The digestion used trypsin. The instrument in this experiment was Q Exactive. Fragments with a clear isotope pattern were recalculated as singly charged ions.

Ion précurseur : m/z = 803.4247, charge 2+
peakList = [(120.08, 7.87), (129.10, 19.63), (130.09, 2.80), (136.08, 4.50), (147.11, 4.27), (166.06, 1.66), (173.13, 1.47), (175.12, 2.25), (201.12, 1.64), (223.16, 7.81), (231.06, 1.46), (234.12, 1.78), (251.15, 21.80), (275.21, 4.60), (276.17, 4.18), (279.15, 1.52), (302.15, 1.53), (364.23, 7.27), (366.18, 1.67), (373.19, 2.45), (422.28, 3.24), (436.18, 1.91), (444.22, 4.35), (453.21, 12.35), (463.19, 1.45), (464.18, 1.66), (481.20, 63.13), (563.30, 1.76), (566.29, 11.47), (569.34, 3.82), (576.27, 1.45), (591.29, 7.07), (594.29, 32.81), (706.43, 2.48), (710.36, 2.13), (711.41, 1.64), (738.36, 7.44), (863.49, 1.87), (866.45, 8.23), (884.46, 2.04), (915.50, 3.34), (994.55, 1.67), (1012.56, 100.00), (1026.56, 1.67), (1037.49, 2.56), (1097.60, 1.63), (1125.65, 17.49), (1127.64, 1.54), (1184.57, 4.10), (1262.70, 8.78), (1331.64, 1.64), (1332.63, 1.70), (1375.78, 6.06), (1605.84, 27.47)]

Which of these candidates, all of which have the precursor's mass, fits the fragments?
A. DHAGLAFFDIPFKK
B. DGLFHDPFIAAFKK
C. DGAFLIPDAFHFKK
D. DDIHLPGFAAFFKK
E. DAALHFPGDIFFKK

Answer: D (DDIHLPGFAAFFKK). Matched b and y ions stand at 5 for A, 5 for B, 5 for C, 15 for D and 7 for E.

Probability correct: 0.99
Fragment matches:
147.11	y(1)
275.21	y(2)
422.28	y(3)
569.34	y(4)
915.50	y(8)
1012.56	y(9)
1125.65	y(10)
1262.70	y(11)
1375.78	y(12)
231.06	b(2)
481.20	b(4)
594.29	b(5)
1037.49	b(10)
1184.57	b(11)
1331.64	b(12)
129.10	y(1)-H2O
130.09	y(1)-NH3
463.19	b(4)-H2O
576.27	b(5)-H2O
453.21	a(4)
566.29	a(5)
1605.84	precursor
223.16	int. IH-CO
251.15	int. IH
276.17	int. FK
302.15	int. PGF
364.23	int. IHL
366.18	int. DIH
373.19	int. PGFA
444.22	int. PGFAA
591.29	int. PGFAAF
120.08	imm. F